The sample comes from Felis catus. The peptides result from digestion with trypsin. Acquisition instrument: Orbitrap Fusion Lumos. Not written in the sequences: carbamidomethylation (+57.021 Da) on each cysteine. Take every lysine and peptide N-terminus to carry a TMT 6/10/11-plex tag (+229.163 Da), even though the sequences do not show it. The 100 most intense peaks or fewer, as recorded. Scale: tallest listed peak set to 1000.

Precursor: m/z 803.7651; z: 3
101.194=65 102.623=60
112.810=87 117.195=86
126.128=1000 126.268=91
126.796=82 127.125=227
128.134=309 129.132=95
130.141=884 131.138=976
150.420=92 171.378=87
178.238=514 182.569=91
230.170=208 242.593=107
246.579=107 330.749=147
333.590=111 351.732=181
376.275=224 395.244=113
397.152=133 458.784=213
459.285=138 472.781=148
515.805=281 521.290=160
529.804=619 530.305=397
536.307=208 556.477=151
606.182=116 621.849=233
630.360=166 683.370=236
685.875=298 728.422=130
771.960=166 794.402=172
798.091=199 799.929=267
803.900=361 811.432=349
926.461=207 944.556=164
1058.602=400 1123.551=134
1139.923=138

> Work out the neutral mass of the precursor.
It comes to 2408.273 Da, via (m/z − 1.00728) × 3.

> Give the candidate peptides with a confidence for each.
KDGGQNPSQLDQFCK
P(correct): 99%
Not ruled out: n/a

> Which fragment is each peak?
376.275 y1; 536.307 y2; 683.370 y3; 811.432 y4; 926.461 y5; 351.732 b2++; 944.556 b5; 472.781 b5++; 1058.602 b6; 529.804 b6++; 621.849 b8++; 685.875 b9++; 799.929 b11++; 794.402 y4-NH3; 521.290 b6-NH3++; 798.091 prec-NH3+++; 230.170 cleaved tag; 126.128 reporter ion; 127.125 reporter ion; 128.134 reporter ion; 129.132 reporter ion; 130.141 reporter ion; 131.138 reporter ion; 530.305 b6++ 13C

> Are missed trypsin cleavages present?
1 (after K1).

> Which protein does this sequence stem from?
Ras-related protein Rab (A0ABI7WV51), residues 290 to 304.